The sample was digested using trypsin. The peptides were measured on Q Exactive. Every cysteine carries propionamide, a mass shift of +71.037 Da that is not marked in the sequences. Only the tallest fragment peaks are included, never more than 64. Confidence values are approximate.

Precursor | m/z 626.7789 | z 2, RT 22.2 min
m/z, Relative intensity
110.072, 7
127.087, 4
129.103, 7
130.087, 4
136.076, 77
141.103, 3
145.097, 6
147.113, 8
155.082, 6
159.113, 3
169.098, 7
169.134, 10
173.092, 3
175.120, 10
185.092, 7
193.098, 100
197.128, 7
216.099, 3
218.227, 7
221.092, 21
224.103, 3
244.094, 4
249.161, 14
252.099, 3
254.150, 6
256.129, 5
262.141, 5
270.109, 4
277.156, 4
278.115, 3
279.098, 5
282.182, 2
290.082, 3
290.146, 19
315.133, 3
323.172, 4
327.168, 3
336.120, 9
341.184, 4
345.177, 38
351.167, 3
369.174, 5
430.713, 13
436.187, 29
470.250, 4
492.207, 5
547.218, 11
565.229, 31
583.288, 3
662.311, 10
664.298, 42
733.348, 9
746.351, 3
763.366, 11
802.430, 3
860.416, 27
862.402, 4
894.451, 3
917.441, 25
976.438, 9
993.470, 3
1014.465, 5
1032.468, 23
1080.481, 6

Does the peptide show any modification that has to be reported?
No modification to report.

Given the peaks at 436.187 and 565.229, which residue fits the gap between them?
The two peaks differ by 129.042; this matches glutamate (E), residue mass 129.043.

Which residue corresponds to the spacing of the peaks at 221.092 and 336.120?
The step is 115.028; aspartate (D) has residue mass 115.027 and matches it.

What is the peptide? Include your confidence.
GYDGPVVECDK
P(correct): 0.99
Also possible: n/a

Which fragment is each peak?
127.09 int GP-CO
129.10 y_1-H2O
130.09 y_1-NH3
136.08 imm Y
147.11 y_1
155.08 int GP
169.13 int PV-CO
193.10 a_2
197.13 int PV
221.09 b_2
254.15 int GPV
262.14 y_2
270.11 int DGP
279.10 int YD
290.08 int CD
336.12 b_3
430.71 y_7++
436.19 y_3
547.22 y_4-H2O
565.23 y_4
664.30 y_5
763.37 y_6
860.42 y_7
917.44 y_8
1014.47 y_9-H2O
1032.47 y_9

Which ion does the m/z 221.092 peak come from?
Ion b_2 is the peak at m/z 221.092: the first 2 residues (GY), charge 1+.

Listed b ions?
b2 and b3.